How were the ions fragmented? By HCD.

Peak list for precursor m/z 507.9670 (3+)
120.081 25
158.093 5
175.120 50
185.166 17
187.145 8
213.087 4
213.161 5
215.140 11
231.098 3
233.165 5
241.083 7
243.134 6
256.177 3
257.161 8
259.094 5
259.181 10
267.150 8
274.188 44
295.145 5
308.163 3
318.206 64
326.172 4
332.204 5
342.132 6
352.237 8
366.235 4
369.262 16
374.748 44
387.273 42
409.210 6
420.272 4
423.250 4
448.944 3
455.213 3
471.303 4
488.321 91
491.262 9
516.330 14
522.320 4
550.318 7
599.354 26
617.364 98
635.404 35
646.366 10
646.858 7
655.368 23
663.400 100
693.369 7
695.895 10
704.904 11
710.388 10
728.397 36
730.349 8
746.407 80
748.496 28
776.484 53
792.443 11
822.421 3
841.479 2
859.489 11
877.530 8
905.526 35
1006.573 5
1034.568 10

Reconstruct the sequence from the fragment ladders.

The precursor at m/z 507.9670 with charge 3+ has a neutral mass of 1520.879 Da.

y ladder as read from the C-terminus, with water plus a proton (19.018) as the base:
y1 175.120: +156.102 = R
y2 274.188: +99.068 = V
y3 387.273: +113.085 = L/I
y4 488.321: +101.048 = T
y5 617.364: +129.043 = E
y6 746.407: +129.043 = E
y7 859.489: +113.082 = L/I
Last y -> MH+ (whole peptide): 662.40 = a gap of unknown composition

b ions read from the N-terminal end; the starting point is a proton (1.007):
b2 213.161: +212.154 = perhaps L/I + V (order unknown)
b3 369.262: +156.101 = R
b4 516.330: +147.068 = F
b5 663.400: +147.070 = F
b6 776.484: +113.084 = L/I
b7 905.526: +129.042 = E
b8 1034.568: +129.042 = E

Result: <212.154>RFFLEETLVR, incomplete where a mass is shown. Read L as L or I.

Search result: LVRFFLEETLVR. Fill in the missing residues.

212.154 Da is LV, whose residues add up to 212.152.
The peptide's calculated mass is 1520.871 Da.

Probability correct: 0.99
Marked peaks: 663.400 -> b5 | 617.364 -> y5 | 488.321 -> y4 | 746.407 -> y6 | 776.484 -> b6 | 175.120 -> y1 | 274.188 -> y2 | 387.273 -> y3 | 728.397 -> y6-H2O | 635.404 -> a5 | 905.526 -> b7 | 599.354 -> y5-H2O | 120.081 -> F immonium | 655.368 -> y10++ | 185.166 -> a2 | 369.262 -> b3 | 516.330 -> b4 | 215.140 -> internal-TL | 859.489 -> y7 | 704.904 -> y11++ | 695.895 -> y11-H2O++ | 1034.568 -> b8 | 257.161 -> y2-NH3 | 877.530 -> a7 | 267.150 -> internal-FF-CO | 352.237 -> b3-NH3 | 187.145 -> internal-TL-CO | 241.083 -> internal-EE-H2O | 646.858 -> y10-NH3++ | 550.318 -> internal-VRFF | 243.134 -> internal-LE | 1006.573 -> a8 | 259.094 -> internal-EE | 158.093 -> y1-NH3 | 213.161 -> b2 | 332.204 -> b5++ | 295.145 -> internal-FF | 213.087 -> internal-ET-H2O | 231.098 -> internal-ET | 256.177 -> y2-H2O | 841.479 -> y7-H2O